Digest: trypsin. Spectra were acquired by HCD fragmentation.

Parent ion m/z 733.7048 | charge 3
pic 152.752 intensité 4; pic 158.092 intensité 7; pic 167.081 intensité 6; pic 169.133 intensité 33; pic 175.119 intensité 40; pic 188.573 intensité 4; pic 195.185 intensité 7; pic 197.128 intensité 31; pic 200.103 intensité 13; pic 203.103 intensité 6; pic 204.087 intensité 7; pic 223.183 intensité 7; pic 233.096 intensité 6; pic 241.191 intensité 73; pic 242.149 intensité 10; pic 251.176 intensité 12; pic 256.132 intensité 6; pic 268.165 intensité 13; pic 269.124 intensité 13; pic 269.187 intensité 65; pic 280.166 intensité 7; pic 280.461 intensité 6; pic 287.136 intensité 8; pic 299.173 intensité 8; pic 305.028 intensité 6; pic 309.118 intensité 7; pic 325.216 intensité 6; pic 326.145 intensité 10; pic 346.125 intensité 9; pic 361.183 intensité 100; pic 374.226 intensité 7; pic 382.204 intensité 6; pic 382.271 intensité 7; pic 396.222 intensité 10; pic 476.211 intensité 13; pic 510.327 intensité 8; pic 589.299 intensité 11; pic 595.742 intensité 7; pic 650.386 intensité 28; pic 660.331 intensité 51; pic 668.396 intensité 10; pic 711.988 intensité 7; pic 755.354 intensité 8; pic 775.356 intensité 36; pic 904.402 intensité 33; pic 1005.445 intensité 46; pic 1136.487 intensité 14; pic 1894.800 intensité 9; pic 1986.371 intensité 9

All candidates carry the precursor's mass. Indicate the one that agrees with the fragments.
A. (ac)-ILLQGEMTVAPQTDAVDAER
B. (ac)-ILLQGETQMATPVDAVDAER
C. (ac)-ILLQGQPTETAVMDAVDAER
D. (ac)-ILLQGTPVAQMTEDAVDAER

The answer is (ac)-ILLQGTPVAQMTEDAVDAER, option D. Matches (b and y ions) = 7 for A, 7 for B, 7 for C and 11 for D.

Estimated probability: 0.99
Assigned peaks: 158.092 y1-NH3 | 169.133 internal-PV-CO | 175.119 y1 | 197.128 internal-PV | 200.103 internal-AQ | 233.096 internal-MT | 241.191 a2 | 242.149 internal-LQ | 251.176 b2-H2O | 256.132 internal-GTP | 268.165 internal-PVA | 269.187 b2 | 287.136 y2-NH3 | 299.173 internal-LQG | 346.125 internal-TED | 382.271 b3 | 396.222 internal-PVAQ | 510.327 b4 | 589.299 y5 | 650.386 b6-H2O | 660.331 y6 | 668.396 b6 | 775.356 y7 | 904.402 y8 | 1005.445 y9 | 1136.487 y10